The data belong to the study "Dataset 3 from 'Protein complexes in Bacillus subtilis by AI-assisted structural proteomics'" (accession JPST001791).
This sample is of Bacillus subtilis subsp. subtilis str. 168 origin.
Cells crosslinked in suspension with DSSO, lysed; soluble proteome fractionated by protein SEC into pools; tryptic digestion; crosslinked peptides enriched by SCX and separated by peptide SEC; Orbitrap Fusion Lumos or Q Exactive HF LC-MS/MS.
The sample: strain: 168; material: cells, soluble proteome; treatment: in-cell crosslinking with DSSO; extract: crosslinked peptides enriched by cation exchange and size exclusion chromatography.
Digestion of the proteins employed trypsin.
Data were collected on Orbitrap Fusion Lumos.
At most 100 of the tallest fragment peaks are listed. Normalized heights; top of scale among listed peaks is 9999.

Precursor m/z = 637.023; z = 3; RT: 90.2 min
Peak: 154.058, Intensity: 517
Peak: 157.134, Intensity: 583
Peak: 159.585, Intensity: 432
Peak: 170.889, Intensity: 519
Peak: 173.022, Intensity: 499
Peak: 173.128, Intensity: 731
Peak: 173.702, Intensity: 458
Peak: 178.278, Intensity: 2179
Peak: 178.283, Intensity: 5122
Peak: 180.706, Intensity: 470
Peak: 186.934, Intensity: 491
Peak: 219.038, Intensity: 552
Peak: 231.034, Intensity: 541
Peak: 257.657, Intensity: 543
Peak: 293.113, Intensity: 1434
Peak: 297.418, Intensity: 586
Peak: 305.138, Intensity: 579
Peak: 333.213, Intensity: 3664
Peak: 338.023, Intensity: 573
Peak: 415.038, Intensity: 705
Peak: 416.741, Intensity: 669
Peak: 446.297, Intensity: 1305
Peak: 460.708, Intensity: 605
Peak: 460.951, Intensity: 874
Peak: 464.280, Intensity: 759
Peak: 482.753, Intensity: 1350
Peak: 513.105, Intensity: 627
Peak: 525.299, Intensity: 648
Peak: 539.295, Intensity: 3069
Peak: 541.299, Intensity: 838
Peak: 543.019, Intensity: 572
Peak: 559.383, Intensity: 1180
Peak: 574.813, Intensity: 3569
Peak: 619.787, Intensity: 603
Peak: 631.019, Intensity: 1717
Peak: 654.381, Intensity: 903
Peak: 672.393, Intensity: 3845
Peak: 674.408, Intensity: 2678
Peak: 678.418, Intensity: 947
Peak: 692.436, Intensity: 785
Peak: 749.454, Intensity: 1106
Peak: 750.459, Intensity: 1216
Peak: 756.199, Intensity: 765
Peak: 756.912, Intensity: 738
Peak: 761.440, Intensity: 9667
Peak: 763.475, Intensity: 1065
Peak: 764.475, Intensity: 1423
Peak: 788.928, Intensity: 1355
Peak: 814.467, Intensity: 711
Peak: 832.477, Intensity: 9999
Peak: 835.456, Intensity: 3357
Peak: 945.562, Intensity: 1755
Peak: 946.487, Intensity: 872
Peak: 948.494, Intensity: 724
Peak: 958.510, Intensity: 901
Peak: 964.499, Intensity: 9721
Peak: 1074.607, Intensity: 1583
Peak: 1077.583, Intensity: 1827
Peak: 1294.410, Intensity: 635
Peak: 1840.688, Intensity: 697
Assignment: KTELSIYELASDILSVK
Estimated probability: 99%
Other contenders: n/a
Monoisotopic mass: 1908.0456 Da; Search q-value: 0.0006; Taxon: Bacillus subtilis; Neutral mass: 1908.047 Da
Annotated peaks:
m/z 333.213: y3
m/z 446.297: y4
m/z 559.383: y5
m/z 674.408: y6
m/z 761.440: y7
m/z 832.477: y8
m/z 416.741: y8^2
m/z 945.562: y9
m/z 1074.607: y10
m/z 672.393: b6
m/z 835.456: b7
m/z 964.499: b8
m/z 482.753: b8^2
m/z 1077.583: b9
m/z 539.295: b9^2
m/z 574.813: b10^2
m/z 788.928: b14^2
m/z 814.467: y8-H2O
m/z 464.280: y9-H2O^2
m/z 541.299: b5-H2O
m/z 654.381: b6-H2O
m/z 946.487: b8-H2O
m/z 631.019: precursor-H2O^3
m/z 293.113: int YE